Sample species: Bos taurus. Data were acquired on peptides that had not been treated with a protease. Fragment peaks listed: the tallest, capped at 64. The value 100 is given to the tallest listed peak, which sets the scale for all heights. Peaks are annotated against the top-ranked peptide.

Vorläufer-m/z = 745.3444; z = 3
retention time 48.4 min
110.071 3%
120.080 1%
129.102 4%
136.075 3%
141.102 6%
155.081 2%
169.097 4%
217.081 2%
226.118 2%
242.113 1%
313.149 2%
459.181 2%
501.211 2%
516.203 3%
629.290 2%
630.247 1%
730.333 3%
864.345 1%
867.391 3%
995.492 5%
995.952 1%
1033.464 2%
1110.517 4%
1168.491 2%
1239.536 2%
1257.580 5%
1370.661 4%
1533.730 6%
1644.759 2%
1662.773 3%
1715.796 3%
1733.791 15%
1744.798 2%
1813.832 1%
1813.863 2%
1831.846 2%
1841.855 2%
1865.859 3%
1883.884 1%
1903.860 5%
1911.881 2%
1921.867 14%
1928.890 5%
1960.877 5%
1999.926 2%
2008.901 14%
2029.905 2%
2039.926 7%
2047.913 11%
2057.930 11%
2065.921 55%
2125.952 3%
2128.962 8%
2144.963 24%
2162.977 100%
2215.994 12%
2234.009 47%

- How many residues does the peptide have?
  21 residues.

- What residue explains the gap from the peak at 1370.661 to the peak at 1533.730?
  The separation is 163.069, consistent with tyrosine (Y) at residue mass 163.063.

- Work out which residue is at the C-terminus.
  Residue: serine (S).

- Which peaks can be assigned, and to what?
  {"459.181": "y_4", "516.203": "y_5", "629.290": "y_6", "730.333": "y_7", "867.391": "y_8", "995.492": "y_9", "1110.517": "y_10", "1257.580": "y_11", "1370.661": "y_12", "1533.730": "y_13", "1662.773": "y_14", "1921.867": "y_17", "2008.901": "y_18", "2065.921": "y_19", "1033.464": "y_19(2+)", "2162.977": "y_20", "169.097": "b_2", "226.118": "b_3", "313.149": "b_4", "501.211": "b_6", "864.345": "b_9", "1239.536": "b_12", "1999.926": "b_19", "2128.962": "b_20", "217.081": "y_2-H2O", "1644.759": "y_14-H2O", "1715.796": "y_15-H2O", "1903.860": "y_17-H2O", "995.952": "y_18-H2O(2+)", "2047.913": "y_19-H2O", "2144.963": "y_20-H2O", "141.102": "a_2", "2234.009": "precursor", "155.081": "int PG", "242.113": "int PGS", "110.071": "immonium H", "120.080": "immonium F", "136.075": "immonium Y"}

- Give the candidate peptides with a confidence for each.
  APGSGMAEYLFDKHTLGHSES
Posterior probability: 0.99
Could also be: nothing close

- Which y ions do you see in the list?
  y4, y5, y6, y7, y8, y9, y10, y11, y12, y13, y14, y17, y18, y19 and y20.

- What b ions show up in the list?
  b2, b3, b4, b6, b9, b12, b19 and b20.